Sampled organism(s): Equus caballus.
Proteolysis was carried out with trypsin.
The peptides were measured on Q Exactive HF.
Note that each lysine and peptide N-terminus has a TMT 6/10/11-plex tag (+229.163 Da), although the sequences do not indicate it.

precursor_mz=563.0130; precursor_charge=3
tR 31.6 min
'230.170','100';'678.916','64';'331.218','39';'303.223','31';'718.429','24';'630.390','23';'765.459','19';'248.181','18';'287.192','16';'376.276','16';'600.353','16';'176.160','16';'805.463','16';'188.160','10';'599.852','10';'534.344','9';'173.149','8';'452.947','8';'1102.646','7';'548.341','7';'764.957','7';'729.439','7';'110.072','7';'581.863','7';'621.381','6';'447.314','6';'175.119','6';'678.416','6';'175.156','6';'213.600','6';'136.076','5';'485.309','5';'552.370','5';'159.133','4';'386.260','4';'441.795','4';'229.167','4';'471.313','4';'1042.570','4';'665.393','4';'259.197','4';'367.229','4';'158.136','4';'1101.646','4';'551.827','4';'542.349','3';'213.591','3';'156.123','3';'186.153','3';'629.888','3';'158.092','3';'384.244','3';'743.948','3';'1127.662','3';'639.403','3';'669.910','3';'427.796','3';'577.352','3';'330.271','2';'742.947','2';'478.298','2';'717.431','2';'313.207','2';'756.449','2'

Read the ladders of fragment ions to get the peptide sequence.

The precursor has m/z 563.0130 and charge 3+, which gives a neutral mass of 1686.017 Da.

The y-ion series, read from the C-terminus, with a start of 19.018 (water plus a proton):
y1 376.276: +357.258 = K(+229.16)
y2 447.314: +71.038 = A
y3 534.344: +87.030 = S
y4 621.381: +87.037 = S
y5 718.429: +97.048 = P
y6 805.463: +87.034 = S
Taking the last y ion from MH+ leaves 881.56 = a gap of unknown composition

So far the sequence reads {881.56}SPSSAK, with masses in place of the unread parts.

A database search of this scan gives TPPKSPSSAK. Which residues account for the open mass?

881.56 Da is [TMT6plex]-TPPK[TMT6plex], whose residues add up to 881.574.
The whole peptide comes to 1686.028 Da, against 1686.017 measured.

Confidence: confident
Fragment annotation: 230.170 -> whole tag, 303.223 -> a1, 331.218 -> b1, 376.276 -> y1, 441.795 -> b4 2+, 447.314 -> y2, 452.947 -> y9 3+, 485.309 -> b5 2+, 534.344 -> y3, 542.349 -> internal-PKS, 552.370 -> internal-PPK, 577.352 -> b7 2+, 581.863 -> y7 2+, 621.381 -> y4, 630.390 -> y8 2+, 639.403 -> internal-PPKS, 669.910 -> y9-H2O 2+, 678.916 -> y9 2+, 718.429 -> y5, 805.463 -> y6